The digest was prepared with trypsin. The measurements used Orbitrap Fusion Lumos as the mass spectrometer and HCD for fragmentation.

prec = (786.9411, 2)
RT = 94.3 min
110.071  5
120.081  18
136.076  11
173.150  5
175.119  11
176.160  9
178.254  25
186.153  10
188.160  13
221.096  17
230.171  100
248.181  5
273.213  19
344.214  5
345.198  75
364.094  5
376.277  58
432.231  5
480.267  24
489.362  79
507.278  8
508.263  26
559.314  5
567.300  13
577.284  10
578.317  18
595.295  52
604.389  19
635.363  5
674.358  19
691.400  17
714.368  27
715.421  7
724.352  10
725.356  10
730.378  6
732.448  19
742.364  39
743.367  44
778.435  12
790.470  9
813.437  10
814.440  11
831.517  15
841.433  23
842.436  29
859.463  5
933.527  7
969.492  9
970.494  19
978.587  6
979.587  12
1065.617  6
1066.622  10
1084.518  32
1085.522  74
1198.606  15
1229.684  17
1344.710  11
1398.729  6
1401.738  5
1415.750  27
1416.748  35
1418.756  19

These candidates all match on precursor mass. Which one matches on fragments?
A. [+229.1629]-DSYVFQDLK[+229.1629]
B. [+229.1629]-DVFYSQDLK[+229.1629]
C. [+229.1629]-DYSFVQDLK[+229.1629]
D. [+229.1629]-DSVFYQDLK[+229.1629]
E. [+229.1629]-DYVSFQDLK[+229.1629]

Final answer: C, [+229.1629]-DYSFVQDLK[+229.1629]. How many b and y ions does each candidate match? 11 for A, 8 for B, 14 for C, 9 for D and 10 for E.

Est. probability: 99%
Peaks accounted for: immonium F (120.081) | immonium Y (136.076) | cleaved tag (230.171) | b1 (345.198) | y1 (376.277) | a2 (480.267) | y2 (489.362) | b2 (508.263) | a3 (567.300) | b3-H2O (577.284) | b3 (595.295) | y3 (604.389) | a4 (714.368) | y4-NH3 (715.421) | b4-H2O (724.352) | y4 (732.448) | b4 (742.364) | a5 (813.437) | y5 (831.517) | b5 (841.433) | b6 (969.492) | y6 (978.587) | y7 (1065.617) | b7 (1084.518)